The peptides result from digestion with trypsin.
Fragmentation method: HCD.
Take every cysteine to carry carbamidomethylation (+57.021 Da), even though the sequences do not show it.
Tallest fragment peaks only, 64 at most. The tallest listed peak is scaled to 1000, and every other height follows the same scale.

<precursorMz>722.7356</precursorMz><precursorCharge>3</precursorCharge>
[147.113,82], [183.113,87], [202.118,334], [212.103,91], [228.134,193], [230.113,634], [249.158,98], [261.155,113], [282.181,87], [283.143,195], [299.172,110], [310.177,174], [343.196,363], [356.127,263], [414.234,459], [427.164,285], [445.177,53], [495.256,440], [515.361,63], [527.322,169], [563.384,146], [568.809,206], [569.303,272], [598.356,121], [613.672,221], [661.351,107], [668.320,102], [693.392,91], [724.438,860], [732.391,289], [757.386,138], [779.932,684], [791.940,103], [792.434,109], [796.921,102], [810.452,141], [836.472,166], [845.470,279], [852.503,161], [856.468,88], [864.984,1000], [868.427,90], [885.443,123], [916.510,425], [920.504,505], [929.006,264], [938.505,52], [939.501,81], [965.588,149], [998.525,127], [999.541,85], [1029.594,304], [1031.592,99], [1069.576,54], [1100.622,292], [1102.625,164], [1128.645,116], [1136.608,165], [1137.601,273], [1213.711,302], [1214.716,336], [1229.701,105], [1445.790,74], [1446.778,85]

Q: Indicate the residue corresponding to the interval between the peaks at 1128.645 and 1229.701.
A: The observed gap, 101.056, agrees with the residue mass of threonine (T), 101.048.

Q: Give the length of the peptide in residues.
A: Residue count: 19.

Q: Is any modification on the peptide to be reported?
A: Yes. On the peptide: cyclisation to pyroglutamate on the N-terminus.

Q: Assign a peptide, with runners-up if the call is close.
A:
1) (pyro)-QVVQGLLSETYLEAHRIVK (almost certain)

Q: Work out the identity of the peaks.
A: 147.113 -> y1, 515.361 -> y4, 852.503 -> y7, 965.588 -> y8, 1128.645 -> y9, 1229.701 -> y10, 779.932 -> y13^2, 836.472 -> y14^2, 864.984 -> y15^2, 929.006 -> y16^2, 310.177 -> b3, 495.256 -> b5, 856.468 -> y15-17^2, 920.504 -> y16-17^2, 183.113 -> a2, 282.181 -> a3, 299.172 -> QGL internal

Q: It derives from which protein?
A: DNA replication licensing factor MCM7 (MCM7, P33993), residues 287 to 305.